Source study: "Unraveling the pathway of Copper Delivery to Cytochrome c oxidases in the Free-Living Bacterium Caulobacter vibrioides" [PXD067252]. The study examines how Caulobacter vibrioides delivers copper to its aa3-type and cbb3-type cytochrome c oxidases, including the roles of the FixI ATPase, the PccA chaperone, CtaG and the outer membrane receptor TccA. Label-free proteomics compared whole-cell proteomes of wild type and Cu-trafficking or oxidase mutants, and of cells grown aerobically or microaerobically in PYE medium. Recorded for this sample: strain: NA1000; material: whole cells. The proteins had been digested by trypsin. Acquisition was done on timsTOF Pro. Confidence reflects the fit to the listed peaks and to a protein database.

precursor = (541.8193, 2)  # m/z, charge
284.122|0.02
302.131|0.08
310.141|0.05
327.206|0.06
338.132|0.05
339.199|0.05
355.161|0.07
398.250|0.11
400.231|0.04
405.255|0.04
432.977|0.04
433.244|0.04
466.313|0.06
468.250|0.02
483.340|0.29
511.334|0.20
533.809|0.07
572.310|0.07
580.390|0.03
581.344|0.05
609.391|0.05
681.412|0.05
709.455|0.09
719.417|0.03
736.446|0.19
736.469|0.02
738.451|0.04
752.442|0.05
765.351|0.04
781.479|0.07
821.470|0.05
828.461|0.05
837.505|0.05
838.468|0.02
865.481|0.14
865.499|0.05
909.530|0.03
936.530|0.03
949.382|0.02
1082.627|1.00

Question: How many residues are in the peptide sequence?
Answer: 10 residues in total.

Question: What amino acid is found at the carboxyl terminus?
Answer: Lysine, K.

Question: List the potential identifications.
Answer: RVAALPQEAK
Confidence in the match: 0.99
Other possibilities: none

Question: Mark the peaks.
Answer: {"355.16": "int PQE", "398.25": "b4", "433.24": "b8(2+)", "483.34": "a5", "511.33": "b5", "572.31": "y5", "719.42": "b7-NH3", "736.45": "b7", "865.48": "b8", "936.53": "b9", "1082.63": "prec"}

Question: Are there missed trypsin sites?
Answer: 1 skipped, after R1.